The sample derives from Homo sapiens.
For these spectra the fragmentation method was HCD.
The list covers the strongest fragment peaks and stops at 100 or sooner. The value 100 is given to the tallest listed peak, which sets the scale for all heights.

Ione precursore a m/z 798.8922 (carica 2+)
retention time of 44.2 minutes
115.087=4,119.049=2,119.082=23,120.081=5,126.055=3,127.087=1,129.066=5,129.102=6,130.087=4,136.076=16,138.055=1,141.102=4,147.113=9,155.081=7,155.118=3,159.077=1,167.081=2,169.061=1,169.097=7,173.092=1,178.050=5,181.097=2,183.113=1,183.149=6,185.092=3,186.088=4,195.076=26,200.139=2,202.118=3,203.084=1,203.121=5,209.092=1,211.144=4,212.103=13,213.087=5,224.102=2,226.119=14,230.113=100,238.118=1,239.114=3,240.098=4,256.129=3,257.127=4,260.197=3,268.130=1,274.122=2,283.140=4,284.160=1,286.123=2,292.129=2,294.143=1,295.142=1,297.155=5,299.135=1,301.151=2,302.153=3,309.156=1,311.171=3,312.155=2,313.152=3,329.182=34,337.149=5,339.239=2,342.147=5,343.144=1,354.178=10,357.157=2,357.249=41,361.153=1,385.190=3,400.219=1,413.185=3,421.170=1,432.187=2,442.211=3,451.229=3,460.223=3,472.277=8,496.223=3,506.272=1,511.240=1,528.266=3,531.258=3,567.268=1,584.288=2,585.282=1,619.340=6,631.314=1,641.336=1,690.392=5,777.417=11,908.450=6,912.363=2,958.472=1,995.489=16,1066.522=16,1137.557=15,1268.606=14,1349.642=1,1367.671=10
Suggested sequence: TQVMAASMSAFDPLK (very high)
Theoretical neutral mass: 1595.7688 Da; Mass error: +0.7 ppm; Bond coverage: 12 of 14; Protein match: Protein TFG (TFG, Q92734); Location: 158-172; Neutral mass: 1595.770 Da
Explained peaks: 120.081 [immonium F] | 129.102 [y1-H2O] | 130.087 [y1-NH3] | 147.113 [y1] | 159.077 [internal-AS] | 183.149 [internal-PL-CO] | 202.118 [a2] | 203.084 [internal-MA] | 211.144 [internal-PL] | 212.103 [b2-H2O] | 213.087 [b2-NH3] | 230.113 [b2] | 260.197 [y2] | 274.122 [internal-MAA] | 302.153 [internal-VMA] | 311.171 [b3-H2O] | 312.155 [b3-NH3] | 329.182 [b3] | 339.239 [y3-H2O] | 357.249 [y3] | 361.153 [internal-MAAS] | 421.170 [internal-SAFD] | 442.211 [b4-H2O] | 460.223 [b4] | 472.277 [y4] | 531.258 [b5] | 584.288 [b6-H2O] | 619.340 [y5] | 777.417 [y7] | 908.450 [y8] | 995.489 [y9] | 1066.522 [y10] | 1137.557 [y11] | 1268.606 [y12] | 1367.671 [y13]